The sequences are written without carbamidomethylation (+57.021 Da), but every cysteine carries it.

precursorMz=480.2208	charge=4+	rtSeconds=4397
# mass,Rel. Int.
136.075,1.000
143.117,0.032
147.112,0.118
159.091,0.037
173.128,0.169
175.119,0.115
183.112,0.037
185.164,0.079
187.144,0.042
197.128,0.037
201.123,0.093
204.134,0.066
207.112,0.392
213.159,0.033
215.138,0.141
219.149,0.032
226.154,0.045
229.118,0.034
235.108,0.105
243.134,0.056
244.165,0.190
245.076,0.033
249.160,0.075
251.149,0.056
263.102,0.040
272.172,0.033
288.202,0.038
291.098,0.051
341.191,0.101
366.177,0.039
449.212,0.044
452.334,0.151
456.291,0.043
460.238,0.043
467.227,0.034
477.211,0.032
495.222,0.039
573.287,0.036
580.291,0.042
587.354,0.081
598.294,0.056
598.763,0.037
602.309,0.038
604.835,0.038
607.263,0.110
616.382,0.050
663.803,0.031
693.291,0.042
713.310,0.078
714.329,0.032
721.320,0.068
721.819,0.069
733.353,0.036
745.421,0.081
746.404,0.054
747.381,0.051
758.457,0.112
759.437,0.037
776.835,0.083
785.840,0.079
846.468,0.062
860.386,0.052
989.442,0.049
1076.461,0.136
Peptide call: AYLEDLHSEFDEQHGK
Probability correct: 99%
Modified residues: none
Theoretical neutral mass: 1916.8541 Da
Precursor mass error: +0.0 ppm
Share of listed intensity explained: 60%
Backbone bonds with an ion: 13 of 15
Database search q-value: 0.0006
Protein match: Vesicle-trafficking protein SEC22b (Sec22b, O08547)
Observed mass: 1916.854 Da
Order not fixed by the main ion series: A1-Y2, E12-Q13
Peak annotations: 136.075 = Imm-Y; 207.112 = a2; 215.138 = int LE-CO; 1076.461 = y9; 147.112 = y1; 607.263 = y10++; 235.108 = b2; 341.191 = y3; 201.123 = int DL-CO; 776.835 = y13-H2O++; 785.840 = y13++; 713.310 = y6; 721.819 = y12++ iso1; 721.320 = y12++; 204.134 = y2; 251.149 = int LH; 598.294 = y5; 243.134 = int LE; 860.386 = y7; 989.442 = y8; 580.291 = y5-H2O; 263.102 = int FD; 366.177 = int DLH; 495.222 = y8++; 467.227 = int LHSE; 229.118 = int DL; 245.076 = int ED; 663.803 = y11++

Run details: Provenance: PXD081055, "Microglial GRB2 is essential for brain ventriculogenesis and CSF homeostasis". Sampled organism(s): Mus musculus. Sample conditions: material: whole brain; genotype: wild type (Grb2 fl/fl control). Proteolysis: trypsin. Instrument = Q Exactive Plus; fragmentation = HCD.